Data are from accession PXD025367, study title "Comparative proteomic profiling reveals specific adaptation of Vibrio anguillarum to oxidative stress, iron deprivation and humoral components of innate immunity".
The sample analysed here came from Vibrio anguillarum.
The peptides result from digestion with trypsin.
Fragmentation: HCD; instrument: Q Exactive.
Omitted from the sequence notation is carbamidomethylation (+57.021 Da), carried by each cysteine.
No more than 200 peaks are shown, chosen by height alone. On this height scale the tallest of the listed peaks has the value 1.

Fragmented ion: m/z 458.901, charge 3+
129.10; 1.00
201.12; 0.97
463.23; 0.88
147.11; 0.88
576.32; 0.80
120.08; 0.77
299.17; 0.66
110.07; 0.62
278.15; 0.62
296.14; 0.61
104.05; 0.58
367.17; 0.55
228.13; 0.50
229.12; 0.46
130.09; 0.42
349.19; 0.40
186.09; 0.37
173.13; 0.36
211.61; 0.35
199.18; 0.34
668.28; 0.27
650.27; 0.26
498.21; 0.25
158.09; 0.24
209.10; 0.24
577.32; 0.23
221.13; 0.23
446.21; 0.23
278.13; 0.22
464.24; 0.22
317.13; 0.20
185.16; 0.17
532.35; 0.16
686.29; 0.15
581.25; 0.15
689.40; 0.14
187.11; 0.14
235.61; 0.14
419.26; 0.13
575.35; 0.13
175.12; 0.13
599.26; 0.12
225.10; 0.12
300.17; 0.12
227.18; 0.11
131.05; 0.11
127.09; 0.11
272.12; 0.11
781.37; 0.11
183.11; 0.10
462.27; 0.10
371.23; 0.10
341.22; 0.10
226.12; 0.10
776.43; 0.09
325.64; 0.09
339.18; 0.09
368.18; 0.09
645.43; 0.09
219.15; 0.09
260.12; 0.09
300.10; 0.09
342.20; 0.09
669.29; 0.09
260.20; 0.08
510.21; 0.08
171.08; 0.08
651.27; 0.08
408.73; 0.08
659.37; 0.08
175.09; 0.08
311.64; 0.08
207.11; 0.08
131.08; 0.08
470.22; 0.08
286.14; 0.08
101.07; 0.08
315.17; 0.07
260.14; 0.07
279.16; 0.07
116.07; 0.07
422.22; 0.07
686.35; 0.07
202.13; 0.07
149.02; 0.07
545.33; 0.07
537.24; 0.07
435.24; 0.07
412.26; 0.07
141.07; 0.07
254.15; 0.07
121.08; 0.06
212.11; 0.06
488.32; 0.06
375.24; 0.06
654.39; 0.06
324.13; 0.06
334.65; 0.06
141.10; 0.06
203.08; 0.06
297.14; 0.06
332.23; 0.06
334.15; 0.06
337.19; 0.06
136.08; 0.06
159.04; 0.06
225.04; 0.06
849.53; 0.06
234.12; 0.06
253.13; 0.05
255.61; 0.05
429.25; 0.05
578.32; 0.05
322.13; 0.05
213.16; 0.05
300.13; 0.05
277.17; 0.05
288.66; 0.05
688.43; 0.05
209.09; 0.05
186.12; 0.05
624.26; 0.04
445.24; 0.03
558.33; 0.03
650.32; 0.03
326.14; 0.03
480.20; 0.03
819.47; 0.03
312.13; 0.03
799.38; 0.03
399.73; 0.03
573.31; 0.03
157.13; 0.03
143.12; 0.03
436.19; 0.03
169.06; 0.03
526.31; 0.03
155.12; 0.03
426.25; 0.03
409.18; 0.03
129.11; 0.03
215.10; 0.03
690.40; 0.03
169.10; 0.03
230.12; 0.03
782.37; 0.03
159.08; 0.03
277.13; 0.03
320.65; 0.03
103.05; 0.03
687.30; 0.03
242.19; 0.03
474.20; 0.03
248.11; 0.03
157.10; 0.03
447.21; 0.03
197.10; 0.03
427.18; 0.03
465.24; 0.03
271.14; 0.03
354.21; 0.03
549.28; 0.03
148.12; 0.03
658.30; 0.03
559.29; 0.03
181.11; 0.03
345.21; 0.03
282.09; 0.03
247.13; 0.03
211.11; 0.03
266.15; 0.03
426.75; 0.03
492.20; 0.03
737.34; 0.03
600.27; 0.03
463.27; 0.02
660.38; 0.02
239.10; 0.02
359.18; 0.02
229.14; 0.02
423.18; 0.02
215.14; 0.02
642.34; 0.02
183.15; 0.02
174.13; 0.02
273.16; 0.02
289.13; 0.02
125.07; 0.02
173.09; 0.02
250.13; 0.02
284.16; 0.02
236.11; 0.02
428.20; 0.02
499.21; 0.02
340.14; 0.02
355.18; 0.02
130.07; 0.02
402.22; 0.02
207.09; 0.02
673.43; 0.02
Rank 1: ASHAMTSLINAMK - high
Bond coverage: 11 of 12 | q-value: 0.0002
Identified fragments: 104.05 -> immonium M; 110.07 -> immonium H; 129.10 -> y1-H2O; 130.09 -> y1-NH3; 131.08 -> a2; 141.07 -> b2-H2O; 147.11 -> y1; 148.12 -> y1 M+1; 158.09 -> int(NA-CO); 159.08 -> b2; 173.13 -> int(SL-CO); 174.13 -> int(SL-CO) M+1; 175.09 -> int(AM-CO); 181.11 -> int(HA-CO); 183.11 -> int(SL-H2O); 186.09 -> int(NA); 197.10 -> int(SH-CO); 199.18 -> int(LI-CO); 201.12 -> int(SL); 202.13 -> int(SL) M+1; 203.08 -> int(AM); 207.09 -> int(SH-H2O); 209.10 -> int(HA); 225.10 -> int(SH); 227.18 -> int(LI); 228.13 -> int(IN); 229.14 -> int(IN) M+1; 260.14 -> y2-H2O; 278.13 -> b3-H2O; 278.15 -> y2; 279.16 -> y2 M+1; 288.66 -> y5++; 296.14 -> b3; 297.14 -> b3 M+1; 299.17 -> int(INA); 300.13 -> b6++; 300.17 -> int(INA) M+1; 317.13 -> int(NAM); 334.65 -> b7-H2O++; 339.18 -> a4; 340.14 -> int(HAM); 341.22 -> int(LIN); 345.21 -> y6++; 349.19 -> y3; 367.17 -> b4; 412.26 -> int(LINA); 427.18 -> int(SHAM); 446.21 -> y4-NH3; 447.21 -> y4-NH3 M+1; 463.23 -> y4; 464.24 -> y4 M+1; 465.24 -> y4 M+2; 470.22 -> a5; 480.20 -> b5-H2O; 498.21 -> b5; 499.21 -> b5 M+1; 549.28 -> b11++; 559.29 -> y5-NH3; 576.32 -> y5; 577.32 -> y5 M+1; 578.32 -> y5 M+2; 581.25 -> b6-H2O; 599.26 -> b6; 600.27 -> b6 M+1; 658.30 -> a7; 668.28 -> b7-H2O; 669.29 -> b7-H2O M+1; 686.29 -> b7; 687.30 -> b7 M+1; 689.40 -> y6; 690.40 -> y6 M+1; 776.43 -> y7; 781.37 -> b8-H2O; 782.37 -> b8-H2O M+1; 799.38 -> b8